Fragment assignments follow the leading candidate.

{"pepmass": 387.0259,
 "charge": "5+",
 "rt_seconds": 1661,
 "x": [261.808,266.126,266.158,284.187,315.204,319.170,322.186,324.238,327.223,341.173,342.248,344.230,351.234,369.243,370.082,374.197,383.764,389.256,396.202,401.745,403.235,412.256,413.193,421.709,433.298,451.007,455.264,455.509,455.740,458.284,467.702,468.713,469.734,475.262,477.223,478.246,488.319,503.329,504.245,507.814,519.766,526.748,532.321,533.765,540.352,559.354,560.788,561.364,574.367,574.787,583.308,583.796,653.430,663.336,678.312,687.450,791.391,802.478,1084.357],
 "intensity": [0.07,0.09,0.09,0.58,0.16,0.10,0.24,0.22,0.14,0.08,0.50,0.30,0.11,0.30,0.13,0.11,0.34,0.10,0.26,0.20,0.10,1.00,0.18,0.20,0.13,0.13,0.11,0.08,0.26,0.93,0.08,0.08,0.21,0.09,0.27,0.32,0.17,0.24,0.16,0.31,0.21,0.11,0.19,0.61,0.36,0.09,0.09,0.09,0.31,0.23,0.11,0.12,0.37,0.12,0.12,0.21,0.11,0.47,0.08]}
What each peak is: 315.204 y3 +APK | 412.256 y4 +P | 540.352 y5 +K | 653.430 y6 +L | 327.223 y6 2+ | 383.764 y7 2+ +I | 433.298 y8 2+ +V | 663.336 b5 | 791.391 b6 +Q | 396.202 b6 2+ | 469.734 b7 2+ +F | 533.765 b8 2+ +Q | 583.308 b9 2+ +V | 574.787 b9-NH3 2+ | 413.193 FQH internal
Interpretation: LFQHHQFQVILKPAPK (almost certain, 99%)
Chemical formula: C93H143N25O20
Theoretical neutral mass: 1930.0941 Da
Intensity explained: 33%
Bond coverage: 9 of 15
From protein: Glycine--tRNA ligase alpha subunit (glyQ, A0AAE6KSF3)
Residues: 71-86
Organism: Myxococcus xanthus
Order taken from the database: L1-H5, A14-K16

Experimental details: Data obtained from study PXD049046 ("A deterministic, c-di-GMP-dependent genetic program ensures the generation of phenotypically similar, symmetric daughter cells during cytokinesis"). The sample was sourced from Myxococcus xanthus. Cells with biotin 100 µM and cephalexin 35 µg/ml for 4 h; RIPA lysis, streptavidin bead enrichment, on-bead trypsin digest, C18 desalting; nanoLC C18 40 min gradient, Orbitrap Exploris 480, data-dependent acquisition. Sample conditions: material: cells; treatment: biotin 100 µM and cephalexin 35 µg/ml; time: 4 h; medium: 1% CTT liquid medium; extract: streptavidin enrichment of biotinylated proteins, on-bead tryptic digest. The protease used was trypsin. Fragmentation was carried out by HCD, with Orbitrap Exploris 480 as the instrument.